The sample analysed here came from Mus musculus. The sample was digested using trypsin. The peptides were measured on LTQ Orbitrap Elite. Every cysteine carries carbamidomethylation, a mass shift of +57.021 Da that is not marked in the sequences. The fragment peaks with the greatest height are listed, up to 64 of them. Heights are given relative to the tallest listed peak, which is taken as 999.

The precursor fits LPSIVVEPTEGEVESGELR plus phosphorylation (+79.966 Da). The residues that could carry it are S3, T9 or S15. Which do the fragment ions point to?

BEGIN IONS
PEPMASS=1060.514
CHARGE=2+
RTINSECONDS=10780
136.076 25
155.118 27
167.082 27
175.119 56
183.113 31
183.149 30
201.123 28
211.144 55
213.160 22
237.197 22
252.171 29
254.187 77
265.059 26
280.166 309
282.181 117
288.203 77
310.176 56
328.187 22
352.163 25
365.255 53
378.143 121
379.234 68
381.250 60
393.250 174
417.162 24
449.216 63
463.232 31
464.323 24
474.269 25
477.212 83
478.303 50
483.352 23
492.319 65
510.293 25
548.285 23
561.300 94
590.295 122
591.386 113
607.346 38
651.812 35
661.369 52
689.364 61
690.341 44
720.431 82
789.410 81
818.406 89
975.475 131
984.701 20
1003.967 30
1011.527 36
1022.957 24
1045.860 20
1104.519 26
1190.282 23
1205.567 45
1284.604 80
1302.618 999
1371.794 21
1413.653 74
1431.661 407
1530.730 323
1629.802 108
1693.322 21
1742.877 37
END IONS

y12 at 1302.618, y13 at 1431.661 and y14 at 1530.730 can be matched with the modification on S3, but not with it on T9. Evidence: y12 at 1302.618, y13 at 1431.661 and y14 at 1530.730. Fits S3. Does not fit S15. The site is S3: LPS(ph)IVVEPTEGEVESGELR.

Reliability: 99%
Peak identities: 1302.618 [y12] | 1431.661 [y13] | 1530.730 [y14] | 280.166 [b3-H3PO4] | 393.250 [b4-H3PO4] | 975.475 [y9] | 590.295 [b5] | 378.143 [b3] | 591.386 [b6-H3PO4] | 1629.802 [y15] | 561.300 [y5] | 818.406 [b7] | 477.212 [int PS(ph)IV] | 720.431 [b7-H3PO4] | 789.410 [y7] | 1284.604 [y12-H2O] | 288.203 [y2] | 1413.653 [y13-H2O] | 492.319 [b5-H3PO4] | 689.364 [b6] | 175.119 [y1] | 310.176 [int VVE-H2O] | 211.144 [b2] | 661.369 [a6] | 1205.567 [y11] | 690.341 [y6] | 1742.877 [y16] | 1011.527 [precursor-H3PO4 2+] | 651.812 [y12 2+] | 1003.967 [y18 2+] | 183.149 [a2] | 1104.519 [y10] | 265.059 [int PS(ph)] | 474.269 [y4] | 417.162 [int TEGE] | 213.160 [int IV] | 328.187 [int VVE]